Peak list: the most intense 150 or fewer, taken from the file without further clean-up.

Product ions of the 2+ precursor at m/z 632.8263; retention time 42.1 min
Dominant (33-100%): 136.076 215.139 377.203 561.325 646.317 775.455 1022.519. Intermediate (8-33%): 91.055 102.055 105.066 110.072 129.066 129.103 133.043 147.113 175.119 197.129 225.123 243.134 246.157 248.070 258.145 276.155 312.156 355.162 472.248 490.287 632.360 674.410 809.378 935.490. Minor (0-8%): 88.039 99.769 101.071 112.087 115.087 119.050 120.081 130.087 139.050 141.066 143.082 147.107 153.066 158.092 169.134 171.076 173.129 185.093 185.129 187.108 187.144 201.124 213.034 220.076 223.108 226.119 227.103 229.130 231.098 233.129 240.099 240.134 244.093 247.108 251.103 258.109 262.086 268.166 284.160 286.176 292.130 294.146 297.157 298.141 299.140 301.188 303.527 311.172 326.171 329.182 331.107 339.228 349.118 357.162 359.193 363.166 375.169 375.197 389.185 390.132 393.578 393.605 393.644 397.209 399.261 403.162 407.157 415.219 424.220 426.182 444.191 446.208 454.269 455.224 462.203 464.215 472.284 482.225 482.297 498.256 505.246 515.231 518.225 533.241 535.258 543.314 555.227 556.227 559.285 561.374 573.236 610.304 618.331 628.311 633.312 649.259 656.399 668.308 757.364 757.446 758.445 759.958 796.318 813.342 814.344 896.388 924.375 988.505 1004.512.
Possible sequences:
  EISC(+57.02)TLALTEK	almost certain
Molecular formula: C53H93N13O20S
Calculated monoisotopic mass: 1263.6381 Da
Share of listed intensity explained: 54%
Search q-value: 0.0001
Protein: Tropomyosin-1 (A0A5K4FBW8)
Protein positions: 128-138
Observed mass: 1263.638 Da
Fragment matches:
215.14,a2
1022.52,y9
775.46,y7
561.33,y5
377.20,y3
674.41,y6
490.29,y4
312.16,b3-H2O
147.11,y1
935.49,y8
129.10,y1-H2O
225.12,b2-H2O
258.15,y2-H2O
133.04,imm. C(cam)
248.07,int SC(+57.02)
243.13,b2
102.06,a1
276.16,y2
130.09,y1-NH3
286.18,int TLA
331.11,int SC(+57.02)T-H2O
349.12,int SC(+57.02)T
201.12,int IS
462.20,int ISC(+57.02)T
1004.51,y9-H2O
446.21,int C(+57.02)TLA
375.17,int C(+57.02)TL
757.45,y7-H2O
185.13,int LA
268.17,int TLA-H2O
231.10,int TE
220.08,int SC(+57.02)-CO
399.26,int TLAL
656.40,y6-H2O
543.31,y5-H2O
262.09,int C(+57.02)T
573.24,b5-H2O
173.13,int IS-CO
359.19,y3-H2O
415.22,int ALTE
357.16,int C(+57.02)TL-H2O
758.45,y7-H2O M+1

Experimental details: Sample species: Schistosoma mansoni. Conditions of this sample: material: esophageal fragment; time: adult, 45 days after mouse infection. The digesting enzyme was trypsin.